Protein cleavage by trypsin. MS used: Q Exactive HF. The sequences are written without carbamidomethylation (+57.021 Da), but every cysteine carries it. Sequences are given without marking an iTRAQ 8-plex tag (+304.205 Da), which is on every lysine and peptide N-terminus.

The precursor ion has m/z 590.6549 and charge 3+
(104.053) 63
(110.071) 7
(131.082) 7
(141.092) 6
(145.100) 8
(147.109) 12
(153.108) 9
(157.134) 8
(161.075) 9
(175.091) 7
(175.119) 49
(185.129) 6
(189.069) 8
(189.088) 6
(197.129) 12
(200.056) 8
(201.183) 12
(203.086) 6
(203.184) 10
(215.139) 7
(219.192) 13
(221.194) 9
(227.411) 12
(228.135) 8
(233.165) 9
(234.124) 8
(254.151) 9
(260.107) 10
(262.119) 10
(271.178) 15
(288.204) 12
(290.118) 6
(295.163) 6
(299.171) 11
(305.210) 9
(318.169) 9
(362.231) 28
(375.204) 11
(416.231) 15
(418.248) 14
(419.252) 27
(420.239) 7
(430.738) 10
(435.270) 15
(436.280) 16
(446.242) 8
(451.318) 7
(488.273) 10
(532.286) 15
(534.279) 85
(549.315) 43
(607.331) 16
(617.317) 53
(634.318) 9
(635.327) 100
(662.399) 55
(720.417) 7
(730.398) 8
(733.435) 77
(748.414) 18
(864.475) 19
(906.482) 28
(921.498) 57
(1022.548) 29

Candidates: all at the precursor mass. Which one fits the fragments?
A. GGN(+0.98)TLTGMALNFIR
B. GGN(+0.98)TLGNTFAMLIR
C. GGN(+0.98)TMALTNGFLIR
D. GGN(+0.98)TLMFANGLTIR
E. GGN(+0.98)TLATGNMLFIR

A

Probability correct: 0.95
Peak identities: 104.053 = imm. M | 157.134 = internal AL-CO | 161.075 = internal GM-CO | 175.091 = internal MA-CO | 175.119 = y1 | 185.129 = internal AL | 189.069 = internal GM | 197.129 = internal TL-H2O | 203.086 = internal MA | 215.139 = internal TL | 228.135 = internal LN | 234.124 = internal NF-CO | 260.107 = internal GMA | 262.119 = internal NF | 271.178 = y2-NH3 | 288.204 = y2 | 290.118 = internal TGM | 299.171 = internal ALN | 305.210 = intact tag | 362.231 = b1 | 375.204 = internal LNF | 418.248 = y3-NH3 | 419.252 = b2 | 435.270 = y3 | 446.242 = internal ALNF | 532.286 = y4-NH3 | 534.279 = b3 | 549.315 = y4 | 607.331 = a4 | 617.317 = b4-H2O | 635.327 = b4 | 662.399 = y5 | 720.417 = a5 | 730.398 = b5-H2O | 733.435 = y6 | 748.414 = b5 | 864.475 = y7 | 906.482 = b7 | 921.498 = y8 | 1022.548 = y9